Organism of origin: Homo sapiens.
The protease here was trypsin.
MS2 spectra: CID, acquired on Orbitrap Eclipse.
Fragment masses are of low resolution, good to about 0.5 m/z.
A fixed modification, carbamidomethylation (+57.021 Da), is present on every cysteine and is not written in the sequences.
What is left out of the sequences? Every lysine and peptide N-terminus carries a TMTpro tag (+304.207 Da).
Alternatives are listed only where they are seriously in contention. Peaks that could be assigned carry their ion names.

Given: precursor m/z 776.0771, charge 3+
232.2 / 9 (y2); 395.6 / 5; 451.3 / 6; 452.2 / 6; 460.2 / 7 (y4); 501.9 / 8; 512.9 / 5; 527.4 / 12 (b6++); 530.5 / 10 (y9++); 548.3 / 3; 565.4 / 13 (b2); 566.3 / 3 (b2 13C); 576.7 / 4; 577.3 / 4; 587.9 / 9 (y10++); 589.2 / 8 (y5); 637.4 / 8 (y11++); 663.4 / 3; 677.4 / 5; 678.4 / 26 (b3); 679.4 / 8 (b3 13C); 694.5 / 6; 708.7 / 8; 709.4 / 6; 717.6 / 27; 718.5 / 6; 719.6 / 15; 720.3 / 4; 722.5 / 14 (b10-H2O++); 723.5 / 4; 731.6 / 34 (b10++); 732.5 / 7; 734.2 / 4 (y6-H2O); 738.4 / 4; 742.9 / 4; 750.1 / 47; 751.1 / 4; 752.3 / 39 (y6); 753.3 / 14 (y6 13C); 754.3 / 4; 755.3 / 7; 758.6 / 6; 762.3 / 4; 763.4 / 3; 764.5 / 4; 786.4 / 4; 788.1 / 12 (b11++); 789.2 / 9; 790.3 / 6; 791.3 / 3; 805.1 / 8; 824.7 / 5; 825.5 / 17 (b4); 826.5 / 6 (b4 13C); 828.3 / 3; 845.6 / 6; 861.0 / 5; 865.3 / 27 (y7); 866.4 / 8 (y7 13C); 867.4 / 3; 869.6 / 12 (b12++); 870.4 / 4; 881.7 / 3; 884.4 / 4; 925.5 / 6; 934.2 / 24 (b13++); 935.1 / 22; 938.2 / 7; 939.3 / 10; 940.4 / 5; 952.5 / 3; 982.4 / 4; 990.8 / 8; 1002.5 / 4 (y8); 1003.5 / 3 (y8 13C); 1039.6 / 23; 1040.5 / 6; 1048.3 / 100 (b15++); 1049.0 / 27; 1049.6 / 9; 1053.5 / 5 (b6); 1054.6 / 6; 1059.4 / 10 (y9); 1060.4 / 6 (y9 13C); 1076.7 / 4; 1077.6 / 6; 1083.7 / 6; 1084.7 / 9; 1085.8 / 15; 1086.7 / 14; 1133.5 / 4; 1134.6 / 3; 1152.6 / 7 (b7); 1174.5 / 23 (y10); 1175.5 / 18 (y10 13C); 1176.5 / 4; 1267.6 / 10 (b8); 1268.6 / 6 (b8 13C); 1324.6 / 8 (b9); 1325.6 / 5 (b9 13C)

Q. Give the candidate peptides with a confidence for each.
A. FILFNNVDGHLYELDGR
Confidence: confident
Other possibilities: -

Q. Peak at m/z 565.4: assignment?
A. m/z 565.4: b2, the first 2 residues (FI), charge 1+.

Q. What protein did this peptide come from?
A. Ubiquitin carboxyl-terminal hydrolase isozyme L1 (UCHL1, P09936), residues 162 to 178.

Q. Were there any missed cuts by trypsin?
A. None present.

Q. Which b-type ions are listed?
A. b2, b3, b4, b6, b7, b8, b9, b10, b11, b12, b13 and b15.